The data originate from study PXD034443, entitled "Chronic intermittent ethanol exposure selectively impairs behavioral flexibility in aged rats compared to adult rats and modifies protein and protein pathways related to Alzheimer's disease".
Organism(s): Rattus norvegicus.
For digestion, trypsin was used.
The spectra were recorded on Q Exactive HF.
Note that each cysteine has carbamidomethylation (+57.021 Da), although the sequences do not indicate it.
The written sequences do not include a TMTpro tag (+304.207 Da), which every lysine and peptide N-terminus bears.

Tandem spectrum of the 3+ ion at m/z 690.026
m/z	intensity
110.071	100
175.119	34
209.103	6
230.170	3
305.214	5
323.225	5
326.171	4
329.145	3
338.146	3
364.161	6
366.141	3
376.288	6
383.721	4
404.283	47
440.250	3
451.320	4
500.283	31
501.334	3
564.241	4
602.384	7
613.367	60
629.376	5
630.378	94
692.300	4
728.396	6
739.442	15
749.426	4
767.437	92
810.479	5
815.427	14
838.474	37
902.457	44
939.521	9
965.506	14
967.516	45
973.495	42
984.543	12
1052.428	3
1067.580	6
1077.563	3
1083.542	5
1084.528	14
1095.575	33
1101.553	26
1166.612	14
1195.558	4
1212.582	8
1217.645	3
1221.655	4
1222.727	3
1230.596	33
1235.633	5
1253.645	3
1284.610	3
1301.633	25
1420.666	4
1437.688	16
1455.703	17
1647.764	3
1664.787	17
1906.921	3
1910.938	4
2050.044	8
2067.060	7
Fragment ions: 175.12 [y1] | 500.28 [y4] | 613.37 [y5] | 728.40 [y6] | 815.43 [y7] | 902.46 [y8] | 973.50 [y9] | 1101.55 [y10] | 1230.60 [y11] | 1301.63 [y12] | 1664.79 [y15] | 404.28 [b1] | 501.33 [b2] | 630.38 [b3] | 767.44 [b4] | 838.47 [b5] | 967.52 [b6] | 1095.58 [b7] | 1166.61 [b8] | 1253.65 [b9] | 1455.70 [b11] | 1083.54 [y10-H2O] | 1084.53 [y10-NH3] | 1212.58 [y11-H2O] | 1284.61 [y12-NH3] | 1647.76 [y15-NH3] | 749.43 [b4-H2O] | 1077.56 [b7-H2O] | 1235.63 [b9-H2O] | 1437.69 [b11-H2O] | 376.29 [a1] | 602.38 [a3] | 739.44 [a4] | 810.48 [a5] | 939.52 [a6] | 1067.58 [a7] | 209.10 [internal-HA] | 326.17 [internal-DIP] | 329.15 [internal-AEQ] | 338.15 [internal-EHA] | 364.16 [internal-PEH] | 564.24 [internal-PEHAE] | 692.30 [internal-PEHAEQ] | 110.07 [immonium H] | 305.21 [cleaved tag]
Peptide call: VPEHAEQASSDIPLDR
Est. probability: 0.99
Next best: none
Modified residues: only the fixed ones
Formula: C82[13C]7H143N23[15N]2O31
Share of listed intensity explained: 91%
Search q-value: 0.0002
Protein's organism: Rattus norvegicus
Measured neutral mass: 2067.056 Da
Order not shown by the fragments: P13-D15